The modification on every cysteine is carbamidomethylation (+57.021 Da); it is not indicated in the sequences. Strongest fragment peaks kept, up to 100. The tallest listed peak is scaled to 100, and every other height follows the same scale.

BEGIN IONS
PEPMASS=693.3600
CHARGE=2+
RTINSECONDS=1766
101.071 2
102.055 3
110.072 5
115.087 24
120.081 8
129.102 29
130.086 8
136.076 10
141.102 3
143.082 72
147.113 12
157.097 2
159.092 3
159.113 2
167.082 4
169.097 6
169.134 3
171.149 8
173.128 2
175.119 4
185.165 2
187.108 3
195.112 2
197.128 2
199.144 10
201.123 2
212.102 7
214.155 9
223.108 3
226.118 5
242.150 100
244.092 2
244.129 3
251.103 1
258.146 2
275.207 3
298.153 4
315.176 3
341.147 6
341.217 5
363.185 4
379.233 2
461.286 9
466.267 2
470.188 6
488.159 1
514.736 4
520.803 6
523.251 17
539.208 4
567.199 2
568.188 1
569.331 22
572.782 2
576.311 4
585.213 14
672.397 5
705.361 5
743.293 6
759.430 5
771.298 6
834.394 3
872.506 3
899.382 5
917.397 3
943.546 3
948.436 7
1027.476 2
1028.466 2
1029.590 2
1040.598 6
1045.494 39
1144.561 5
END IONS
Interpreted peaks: {"y1": 147.113, "y2": 275.207, "y3": 461.286, "y4": 576.311, "y5": 705.361, "y6": 834.394, "y7": 948.436, "y8": 1045.494, "y8(2+)": 523.251, "y9": 1144.561, "y9(2+)": 572.782, "b1": 143.082, "b2": 242.150, "b3": 341.217, "y1-H2O": 129.102, "y1-NH3": 130.086, "y8-H2O": 1027.476, "y8-NH3": 1028.466, "y8-NH3(2+)": 514.736, "a1": 115.087, "a2": 214.155, "internal VP-CO": 169.134, "internal VV-CO": 171.149, "internal VP": 197.128, "internal VV": 199.144, "internal PN": 212.102, "internal NE": 244.092, "internal PNE": 341.147, "internal PNEE": 470.188, "internal NEED": 488.159, "internal PNEED": 585.213, "internal PNEEDW": 771.298, "imm E": 102.055, "imm W": 159.092}
Putative peptide: (+43.01)-VVVPNEEDWKK (confidence 0.99)
Chemical formula: C62H96N16O20
Monoisotopic mass: 1384.6987 Da
Explained intensity: 73%
Source protein: Heterogeneous nuclear ribonucleoprotein U-like protein 2 (HNRNPUL2, Q1KMD3)
Measured neutral mass: 1384.705 Da

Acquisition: Species sampled: Homo sapiens. Sample details: material: lung tissue; clinical group: lung squamous cell carcinoma tumor; method: label-free LC-MS/MS, Q Exactive, basic reversed-phase fractionation; fraction: bRPLC fraction 06. The method of fragmentation was HCD.